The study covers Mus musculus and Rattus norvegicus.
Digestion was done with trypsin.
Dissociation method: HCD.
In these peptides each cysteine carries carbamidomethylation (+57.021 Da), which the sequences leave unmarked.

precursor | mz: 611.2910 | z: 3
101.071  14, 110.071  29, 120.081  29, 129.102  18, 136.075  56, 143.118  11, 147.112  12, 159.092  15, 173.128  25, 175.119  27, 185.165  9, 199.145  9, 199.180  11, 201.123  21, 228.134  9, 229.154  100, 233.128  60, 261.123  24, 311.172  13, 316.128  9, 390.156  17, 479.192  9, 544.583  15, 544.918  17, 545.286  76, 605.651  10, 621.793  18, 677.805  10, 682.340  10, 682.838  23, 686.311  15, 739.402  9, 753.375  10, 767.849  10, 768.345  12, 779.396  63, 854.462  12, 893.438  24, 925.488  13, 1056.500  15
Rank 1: LSPYEWYNPHPCLR - 0.99
Calculated mass: 1830.8512 Da | Cleavages seen: 10 of 13
Assignments:
  545.286 y4
  779.396 y6
  233.128 int(PY-CO)
  136.075 imm(Y)
  110.071 imm(H)
  175.119 y1
  173.128 a2
  261.123 int(PY)
  893.438 y7
  201.123 b2
  621.793 y9^2
  544.918 y12^3+i
  1056.500 y8
  544.583 y12^3
  686.311 y10^2
  159.092 imm(W)
  768.345 y11^2+i
  767.849 y11^2
  677.805 y10-NH3^2
  682.340 y5
  479.192 int(YEW)
  316.128 int(EW)